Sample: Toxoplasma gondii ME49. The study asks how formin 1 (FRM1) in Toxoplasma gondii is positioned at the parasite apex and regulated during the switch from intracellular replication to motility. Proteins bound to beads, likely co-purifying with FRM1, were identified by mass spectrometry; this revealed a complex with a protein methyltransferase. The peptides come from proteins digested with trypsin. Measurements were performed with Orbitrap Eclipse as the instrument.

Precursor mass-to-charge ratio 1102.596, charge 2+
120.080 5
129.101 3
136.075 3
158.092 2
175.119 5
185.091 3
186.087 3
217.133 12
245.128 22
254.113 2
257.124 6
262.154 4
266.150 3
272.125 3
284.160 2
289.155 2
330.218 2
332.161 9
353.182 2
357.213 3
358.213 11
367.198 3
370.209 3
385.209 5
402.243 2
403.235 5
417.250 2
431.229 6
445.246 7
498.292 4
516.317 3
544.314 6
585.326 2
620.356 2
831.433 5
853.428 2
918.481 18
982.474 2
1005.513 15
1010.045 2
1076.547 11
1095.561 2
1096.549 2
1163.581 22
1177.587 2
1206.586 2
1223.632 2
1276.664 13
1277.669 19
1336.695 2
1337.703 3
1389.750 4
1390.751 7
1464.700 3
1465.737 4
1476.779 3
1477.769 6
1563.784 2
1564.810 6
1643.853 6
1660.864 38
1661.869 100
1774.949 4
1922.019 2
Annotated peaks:
m/z 120.080: imm. F
m/z 158.092: y1-NH3
m/z 175.119: y1
m/z 254.113: PSS-H2O internal
m/z 266.150: b3-H2O
m/z 272.125: PSS internal
m/z 284.160: b3
m/z 332.161: SPF internal
m/z 358.213: PFL internal
m/z 385.209: LPSS internal
m/z 402.243: y3
m/z 403.235: a4
m/z 431.229: b4
m/z 445.246: SPFL internal
m/z 498.292: PSSLL internal
m/z 516.317: a5
m/z 544.314: b5
m/z 585.326: PSSLLS internal
m/z 620.356: y5
m/z 918.481: y8
m/z 1005.513: y9
m/z 1076.547: y10
m/z 1163.581: y11
m/z 1276.664: y12
m/z 1277.669: y12 iso1
m/z 1389.750: y13
m/z 1390.751: y13 iso1
m/z 1476.779: y14
m/z 1660.864: y16
Top hit: VSPFLPSSLLSASPSNAFQVR
Reliability: 0.90
PTMs: none
Elemental formula: C100H158N26O30
Matched intensity: 50%
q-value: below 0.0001
Protein match: Uncharacterized protein (TGME49_270010, A0A125YTL4)
Residues: 53-73
Taxon: Toxoplasma gondii
Precursor neutral mass: 2203.177 Da